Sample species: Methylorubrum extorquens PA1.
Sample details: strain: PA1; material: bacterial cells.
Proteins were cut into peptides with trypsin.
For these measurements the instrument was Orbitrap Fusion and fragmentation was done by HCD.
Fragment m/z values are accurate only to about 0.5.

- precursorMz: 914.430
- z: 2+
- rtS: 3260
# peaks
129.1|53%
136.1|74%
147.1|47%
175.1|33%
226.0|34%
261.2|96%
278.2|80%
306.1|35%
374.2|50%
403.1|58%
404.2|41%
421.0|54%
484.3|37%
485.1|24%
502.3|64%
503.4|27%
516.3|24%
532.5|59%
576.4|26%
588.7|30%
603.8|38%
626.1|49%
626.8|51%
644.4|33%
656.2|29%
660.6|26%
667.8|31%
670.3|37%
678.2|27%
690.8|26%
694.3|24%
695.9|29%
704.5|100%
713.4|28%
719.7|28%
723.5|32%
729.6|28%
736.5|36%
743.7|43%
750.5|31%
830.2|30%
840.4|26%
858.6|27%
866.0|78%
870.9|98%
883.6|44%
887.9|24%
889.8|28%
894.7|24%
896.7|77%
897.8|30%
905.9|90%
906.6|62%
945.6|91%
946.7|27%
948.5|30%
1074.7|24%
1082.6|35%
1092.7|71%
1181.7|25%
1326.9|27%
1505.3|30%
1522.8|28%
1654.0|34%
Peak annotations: [(704.5, "y12²⁺"), (261.2, "y2"), (945.6, "y8"), (278.2, "a2"), (136.1, "Y immonium"), (1092.7, "y9"), (502.3, "y4"), (403.1, "b3-H2O"), (421.0, "b3"), (129.1, "y1-H2O"), (374.2, "y3"), (147.1, "y1"), (743.7, "y6"), (603.8, "y10²⁺"), (484.3, "y4-H2O"), (736.5, "b6"), (306.1, "b2"), (1522.8, "y13"), (858.6, "y7"), (946.7, "y8 isotope"), (503.4, "y4 isotope"), (840.4, "y7-H2O"), (1074.7, "y9-H2O")]
First choice: (+27.99)-NYDSNNFSDLKQINK
P(correct): 0.85
Mods: formylation on the N-terminus | Calculated mass: 1826.8435 Da | Bond coverage: 11 of 14 | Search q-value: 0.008